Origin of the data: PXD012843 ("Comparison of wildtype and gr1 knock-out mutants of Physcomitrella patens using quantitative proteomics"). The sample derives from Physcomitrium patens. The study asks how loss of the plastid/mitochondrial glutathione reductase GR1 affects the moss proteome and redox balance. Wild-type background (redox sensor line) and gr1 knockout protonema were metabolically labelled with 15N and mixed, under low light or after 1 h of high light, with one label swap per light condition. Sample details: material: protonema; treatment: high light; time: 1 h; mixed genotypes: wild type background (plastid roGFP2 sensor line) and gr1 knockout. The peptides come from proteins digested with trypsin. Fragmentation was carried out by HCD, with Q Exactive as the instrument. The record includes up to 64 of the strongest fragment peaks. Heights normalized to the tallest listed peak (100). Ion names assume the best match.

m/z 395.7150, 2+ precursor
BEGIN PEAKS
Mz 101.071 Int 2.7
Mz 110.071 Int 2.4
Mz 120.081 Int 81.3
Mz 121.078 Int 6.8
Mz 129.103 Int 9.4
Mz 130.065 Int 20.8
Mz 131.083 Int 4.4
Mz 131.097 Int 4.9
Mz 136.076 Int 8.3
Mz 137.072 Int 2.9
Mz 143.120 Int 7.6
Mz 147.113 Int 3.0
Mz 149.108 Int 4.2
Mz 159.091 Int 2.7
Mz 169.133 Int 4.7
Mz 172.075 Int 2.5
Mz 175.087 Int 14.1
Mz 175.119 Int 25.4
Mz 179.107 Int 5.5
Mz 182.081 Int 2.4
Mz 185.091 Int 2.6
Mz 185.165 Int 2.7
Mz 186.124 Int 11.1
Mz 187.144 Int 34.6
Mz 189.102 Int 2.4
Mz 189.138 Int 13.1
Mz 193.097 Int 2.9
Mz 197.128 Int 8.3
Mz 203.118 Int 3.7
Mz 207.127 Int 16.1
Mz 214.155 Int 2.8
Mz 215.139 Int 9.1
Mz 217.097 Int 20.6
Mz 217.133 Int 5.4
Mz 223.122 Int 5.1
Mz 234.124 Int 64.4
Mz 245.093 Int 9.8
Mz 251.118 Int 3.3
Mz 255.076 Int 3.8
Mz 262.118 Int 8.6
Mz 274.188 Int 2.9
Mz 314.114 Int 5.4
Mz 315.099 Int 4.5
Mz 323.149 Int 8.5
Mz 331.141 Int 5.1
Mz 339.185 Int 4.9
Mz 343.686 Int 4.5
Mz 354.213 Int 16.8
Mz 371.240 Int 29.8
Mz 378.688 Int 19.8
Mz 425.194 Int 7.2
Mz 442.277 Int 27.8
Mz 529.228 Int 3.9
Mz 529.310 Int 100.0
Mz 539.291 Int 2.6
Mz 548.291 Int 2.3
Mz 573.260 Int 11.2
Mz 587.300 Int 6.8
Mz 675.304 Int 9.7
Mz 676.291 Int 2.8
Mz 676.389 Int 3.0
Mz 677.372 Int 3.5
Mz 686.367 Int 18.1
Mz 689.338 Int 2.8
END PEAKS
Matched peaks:
m/z 175.12: y1 +R
m/z 274.19: y2 +V
m/z 371.24: y3 +P
m/z 442.28: y4 +A
m/z 529.31: y5 +S
m/z 262.12: b2 +NF
m/z 354.21: y3-17
m/z 245.09: b2-17
m/z 331.14: b3-18
m/z 234.12: a2
m/z 169.13: PV-28 internal
m/z 197.13: PV internal
m/z 120.08: imm F
Match: NFSAPVR
Posterior probability: 0.99
Chemical formula: C35H55N11O10; Mass error: +2.7 ppm; Cleavages seen: 5 of 6; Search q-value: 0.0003; Measured neutral mass: 789.415 Da; Order not shown by the fragments: N1-F2